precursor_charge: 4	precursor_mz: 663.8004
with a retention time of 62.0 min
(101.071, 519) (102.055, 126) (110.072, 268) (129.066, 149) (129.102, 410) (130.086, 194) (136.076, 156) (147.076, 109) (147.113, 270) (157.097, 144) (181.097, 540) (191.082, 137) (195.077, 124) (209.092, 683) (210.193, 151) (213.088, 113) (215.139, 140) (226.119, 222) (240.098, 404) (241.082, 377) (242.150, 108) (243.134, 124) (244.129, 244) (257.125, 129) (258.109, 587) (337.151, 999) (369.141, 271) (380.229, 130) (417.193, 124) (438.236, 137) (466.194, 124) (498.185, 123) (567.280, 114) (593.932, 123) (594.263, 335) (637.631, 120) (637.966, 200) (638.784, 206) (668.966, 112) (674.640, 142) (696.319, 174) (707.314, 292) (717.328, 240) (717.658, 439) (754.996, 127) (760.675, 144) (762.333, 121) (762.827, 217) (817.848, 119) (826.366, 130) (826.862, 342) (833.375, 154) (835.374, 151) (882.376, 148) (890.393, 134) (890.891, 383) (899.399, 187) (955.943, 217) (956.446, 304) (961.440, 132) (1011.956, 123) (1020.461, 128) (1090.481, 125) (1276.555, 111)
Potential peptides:
1. EPQEQELQQQHWEQHEEYQK at M+1: fairly high
Modifications: none
Monoisotopic mass: 2650.1684 Da
Intensity explained: 68%
Backbone bonds with an ion: 13 of 19
Source protein: Involucrin (IVL, P07476)
Residues: 81-100
Residues whose order the peaks leave open: E1-Q5, Y18-Q19
Ions assigned: b3-18 = 337.151, b2-18 = 209.092, internal QE = 258.109, imm. Q = 101.071, y1-18 = 129.102, internal QE-18 = 240.098, y13-17(2+) = 890.891, y12-17(2+) = 826.862, y14(2+)+i = 956.446, y10(2+) = 707.314, y1 = 147.113, imm. H = 110.072, internal PQ = 226.119, y11-17(2+) = 762.827, y14(2+) = 955.943, y9(2+) = 638.784, y14(3+)+i = 637.966, y1-17 = 130.086, y13(2+) = 899.399, y5 = 696.319, imm. Y = 136.076, y6 = 833.375, y12(2+) = 835.374, internal EL-28 = 215.139, y3 = 438.236, y13-18(2+) = 890.393, y7 = 961.440, y12-18(2+) = 826.366, internal QQ = 257.125, y15(2+) = 1020.461, a1 = 102.055, y8 = 1090.481, b4-18 = 466.194, internal EL = 243.134, y6(2+) = 417.193, y15-17(2+) = 1011.956, y11-18(2+) = 762.333, y14(3+) = 637.631, y4 = 567.280, y9 = 1276.555, internal LQ = 242.150

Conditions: Sample source (organism): Homo sapiens. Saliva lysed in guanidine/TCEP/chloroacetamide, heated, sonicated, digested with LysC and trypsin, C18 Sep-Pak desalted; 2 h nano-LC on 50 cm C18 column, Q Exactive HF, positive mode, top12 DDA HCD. Sample conditions: material: stimulated saliva; extract: LysC and trypsin digest; method: nano-LC C18 reversed phase, Q Exactive HF, top12 DDA HCD. Proteins were cut into peptides with trypsin. Ions fragmented via HCD.